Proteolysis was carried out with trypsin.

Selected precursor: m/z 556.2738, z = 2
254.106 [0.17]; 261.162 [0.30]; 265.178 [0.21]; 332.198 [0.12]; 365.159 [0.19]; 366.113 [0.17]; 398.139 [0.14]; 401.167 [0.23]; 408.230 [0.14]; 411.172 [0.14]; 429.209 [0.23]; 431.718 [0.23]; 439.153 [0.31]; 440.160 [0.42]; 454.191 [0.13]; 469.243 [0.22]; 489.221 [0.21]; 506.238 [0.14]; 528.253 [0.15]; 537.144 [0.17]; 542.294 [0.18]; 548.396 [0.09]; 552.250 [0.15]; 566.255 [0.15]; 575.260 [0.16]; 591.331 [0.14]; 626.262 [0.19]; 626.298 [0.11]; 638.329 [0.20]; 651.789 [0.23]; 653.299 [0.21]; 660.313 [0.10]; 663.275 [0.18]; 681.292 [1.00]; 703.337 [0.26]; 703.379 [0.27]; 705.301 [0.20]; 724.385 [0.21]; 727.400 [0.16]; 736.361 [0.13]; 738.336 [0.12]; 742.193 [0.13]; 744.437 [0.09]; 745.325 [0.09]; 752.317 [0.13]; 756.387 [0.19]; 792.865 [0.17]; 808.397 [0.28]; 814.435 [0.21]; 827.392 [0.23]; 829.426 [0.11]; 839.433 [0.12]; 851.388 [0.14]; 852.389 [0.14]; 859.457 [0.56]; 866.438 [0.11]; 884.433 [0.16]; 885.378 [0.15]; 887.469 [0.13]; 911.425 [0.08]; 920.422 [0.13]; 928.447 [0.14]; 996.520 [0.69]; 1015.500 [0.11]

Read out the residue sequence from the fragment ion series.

The neutral mass calculated from the precursor m/z 556.2738 and charge 2+ is 1110.533 Da.

y ladder, read from the C-terminal end, beginning with water plus a proton (19.018):
y2 261.162: +242.144 = perhaps E + L/I, or K + N (order unknown)
y3 332.198: +71.036 = A
y(n) 744.437: +412.239 = a gap of unknown composition
y(n) 859.457: +115.020 = D
y(n) 996.520: +137.063 = H
Step from the final y ion to the whole peptide (MH+): 115.02 = D

From a start of one proton (1.007), the b ions read from the N-terminal end:
b(n) 439.153: +438.146 = a gap of unknown composition
b(n) 552.250: +113.097 = L/I
b(n) 681.292: +129.042 = E
b(n) 851.388: +170.096 = perhaps A + V, or G + L/I (order unknown)
Going from the last b ion to the whole peptide (MH+ minus water): 242.14 = perhaps E + L/I, or K + N (order unknown)

b 439.153 plus y 744.437 differs from the neutral mass plus two protons by 71.04 = A
b 681.292 plus y 332.198 differs from the neutral mass plus two protons by 99.06 = V

These singly charged ions give only part of the sequence: DHDALEVA{242.144}. I and L are not distinguished.

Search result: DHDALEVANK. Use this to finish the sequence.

NK accounts for the 242.144 gap (calc. 242.138).
The peptide's calculated mass is 1110.531 Da.

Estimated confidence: 0.99
Peak labels:
  261.162 y2
  332.198 y3
  744.437 y7
  859.457 y8
  996.520 y9
  439.153 b4
  552.250 b5
  681.292 b6
  851.388 b8
  542.294 y5-18
  727.400 y7-17
  663.275 b6-18
  653.299 a6
  852.389 b8 13C